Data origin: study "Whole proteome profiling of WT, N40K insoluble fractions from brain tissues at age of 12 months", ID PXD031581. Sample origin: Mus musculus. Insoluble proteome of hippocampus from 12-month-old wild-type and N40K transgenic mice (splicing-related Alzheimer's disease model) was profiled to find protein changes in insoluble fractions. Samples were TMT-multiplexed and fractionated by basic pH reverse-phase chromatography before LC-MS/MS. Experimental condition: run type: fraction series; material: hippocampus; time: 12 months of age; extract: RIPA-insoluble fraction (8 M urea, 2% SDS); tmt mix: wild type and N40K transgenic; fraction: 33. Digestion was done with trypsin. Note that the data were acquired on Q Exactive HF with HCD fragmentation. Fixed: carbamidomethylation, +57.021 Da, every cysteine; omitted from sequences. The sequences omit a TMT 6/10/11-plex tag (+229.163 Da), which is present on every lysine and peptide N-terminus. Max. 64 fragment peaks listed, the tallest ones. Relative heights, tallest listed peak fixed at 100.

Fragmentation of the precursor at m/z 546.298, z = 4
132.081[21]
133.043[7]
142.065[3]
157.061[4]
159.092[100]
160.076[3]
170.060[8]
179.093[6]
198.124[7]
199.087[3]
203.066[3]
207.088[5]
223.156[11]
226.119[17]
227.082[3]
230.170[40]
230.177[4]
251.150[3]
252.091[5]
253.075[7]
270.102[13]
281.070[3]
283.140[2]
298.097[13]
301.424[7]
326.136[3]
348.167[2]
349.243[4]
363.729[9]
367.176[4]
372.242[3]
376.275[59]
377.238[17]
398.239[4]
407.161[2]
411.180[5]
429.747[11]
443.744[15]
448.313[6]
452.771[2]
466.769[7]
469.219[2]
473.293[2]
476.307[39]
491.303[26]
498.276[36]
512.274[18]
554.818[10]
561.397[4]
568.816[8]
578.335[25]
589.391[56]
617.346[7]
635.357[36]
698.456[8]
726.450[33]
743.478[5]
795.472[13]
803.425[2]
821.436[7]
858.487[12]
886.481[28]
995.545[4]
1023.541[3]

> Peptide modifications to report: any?
No reportable modification.

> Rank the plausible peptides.
FVIHCHIPQWGSDK, 99%

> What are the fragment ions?
133.04	imm. C(cam)
159.09	imm. W
198.12	internal-PQ-CO
203.07	internal-SD
223.16	internal-IH-CO
226.12	internal-PQ
230.17	tag ion
251.15	internal-IH
270.10	internal-HC-CO
298.10	internal-HC
349.24	a1
363.73	b4(2+)
376.28	y1
377.24	b1
411.18	internal-IHC
443.74	b5(2+)
448.31	a2
469.22	internal-PQWG
473.29	y2-H2O
476.31	b2
491.30	y2
512.27	b6(2+)
561.40	a3
568.82	b7(2+)
578.34	y3
589.39	b3
617.35	b8(2+)
635.36	y4
698.46	a4
726.45	b4
803.43	y5-H2O
821.44	y5
858.49	a5
886.48	b5
995.55	a6
1023.54	b6

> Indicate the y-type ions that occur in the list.
y1, y2, y3, y4 and y5.

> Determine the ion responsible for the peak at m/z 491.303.
The signal at m/z 491.303 is annotated y2: the last 2 residues (DK), charge 1+.